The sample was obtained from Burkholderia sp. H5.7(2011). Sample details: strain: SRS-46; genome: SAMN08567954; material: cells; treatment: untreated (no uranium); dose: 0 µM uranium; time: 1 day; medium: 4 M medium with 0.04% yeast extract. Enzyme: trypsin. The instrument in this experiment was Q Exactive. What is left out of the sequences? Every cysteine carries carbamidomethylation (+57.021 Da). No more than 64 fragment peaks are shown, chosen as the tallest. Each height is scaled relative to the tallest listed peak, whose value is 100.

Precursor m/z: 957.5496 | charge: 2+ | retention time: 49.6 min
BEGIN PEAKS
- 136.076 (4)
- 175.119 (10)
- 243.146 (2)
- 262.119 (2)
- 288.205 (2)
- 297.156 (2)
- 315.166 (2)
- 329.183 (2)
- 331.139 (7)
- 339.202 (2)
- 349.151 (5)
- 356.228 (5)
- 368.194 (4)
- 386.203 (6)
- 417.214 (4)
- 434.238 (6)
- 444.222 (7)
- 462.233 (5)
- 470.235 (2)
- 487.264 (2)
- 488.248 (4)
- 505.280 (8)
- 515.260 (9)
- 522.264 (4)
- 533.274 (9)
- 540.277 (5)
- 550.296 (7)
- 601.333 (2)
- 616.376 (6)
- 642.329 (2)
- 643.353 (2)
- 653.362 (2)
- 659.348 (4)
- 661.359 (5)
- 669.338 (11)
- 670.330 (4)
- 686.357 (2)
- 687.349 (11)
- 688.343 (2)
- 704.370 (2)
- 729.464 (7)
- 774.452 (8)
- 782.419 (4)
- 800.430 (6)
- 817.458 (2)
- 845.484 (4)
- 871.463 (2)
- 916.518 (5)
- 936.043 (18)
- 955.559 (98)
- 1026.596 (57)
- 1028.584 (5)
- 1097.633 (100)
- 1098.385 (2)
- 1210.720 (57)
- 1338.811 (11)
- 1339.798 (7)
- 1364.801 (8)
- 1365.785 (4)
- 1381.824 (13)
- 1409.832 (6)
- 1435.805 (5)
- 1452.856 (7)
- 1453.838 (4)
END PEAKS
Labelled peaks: y1 = 175.119; y2 = 288.205; y6 = 616.376; y7 = 729.464; y9 = 955.559; y10 = 1026.596; y11 = 1097.633; y12 = 1210.720; y13 = 1381.824; y14 = 1452.856; b3 = 262.119; b4 = 349.151; b5 = 462.233; b6 = 533.274; b7 = 704.370; b8 = 817.458; y13-NH3 = 1364.801; b4-H2O = 331.139; b5-H2O = 444.222; b6-H2O = 515.260; b7-H2O = 686.357; b7-NH3 = 687.349; b8-NH3 = 800.430; b9-NH3 = 871.463; a5 = 434.238; a6 = 505.280; internal AK[Carbamyl] = 243.146; internal GGSL = 315.166; internal GSLA = 329.183; internal LAK[Carbamyl] = 356.228
Best match: FGGSLAK[Carbamyl]IAAPELGATVIR [90%]
Modified residues: carbamylation on K7 | Elemental formula: C86H144N24O25 | Error: +5.8 ppm | Explained intensity: 74% | Bond coverage: 12 of 18 | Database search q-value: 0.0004 | Order not shown by the fragments: F1-G3, P11-E12, G14-V17